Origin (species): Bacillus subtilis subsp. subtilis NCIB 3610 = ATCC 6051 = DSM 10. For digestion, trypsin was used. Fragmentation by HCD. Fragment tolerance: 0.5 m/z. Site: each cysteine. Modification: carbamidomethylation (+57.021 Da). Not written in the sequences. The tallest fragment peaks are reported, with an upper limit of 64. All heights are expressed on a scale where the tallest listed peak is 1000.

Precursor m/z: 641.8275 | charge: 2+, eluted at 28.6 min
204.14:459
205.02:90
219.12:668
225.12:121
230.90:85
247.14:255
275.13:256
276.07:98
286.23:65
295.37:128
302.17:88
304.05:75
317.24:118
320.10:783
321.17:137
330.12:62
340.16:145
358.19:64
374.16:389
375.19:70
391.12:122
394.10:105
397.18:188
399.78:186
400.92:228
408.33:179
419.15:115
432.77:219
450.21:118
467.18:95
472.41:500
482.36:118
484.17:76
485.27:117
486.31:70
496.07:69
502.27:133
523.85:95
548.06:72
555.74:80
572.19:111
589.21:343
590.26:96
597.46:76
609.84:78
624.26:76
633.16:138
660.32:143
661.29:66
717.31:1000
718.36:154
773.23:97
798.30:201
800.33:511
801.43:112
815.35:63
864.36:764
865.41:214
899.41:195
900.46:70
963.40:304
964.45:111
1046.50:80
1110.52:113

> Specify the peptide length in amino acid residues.
13 residues.

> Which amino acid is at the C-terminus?
K, lysine.

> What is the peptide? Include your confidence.
TAFVM[Oxidation]GASQGIGK
Conf.: confident

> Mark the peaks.
204.14,y2
286.23,y6-H2O^2
295.37,y6^2
302.17,b3-H2O
317.24,y3
320.10,b3
374.16,y4
375.19,y4 13C
391.12,a4
419.15,b4
432.77,y9^2
482.36,y10^2
484.17,y5-H2O
485.27,y5-NH3
502.27,y5
548.06,b5-H2O
555.74,y11^2
589.21,y6
590.26,y6 13C
660.32,y7
661.29,y7 13C
717.31,y8
718.36,y8 13C
864.36,y9
865.41,y9 13C
963.40,y10
964.45,y10 13C
1110.52,y11

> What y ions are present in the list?
y2, y3, y4, y5, y6, y7, y8, y9, y10 and y11.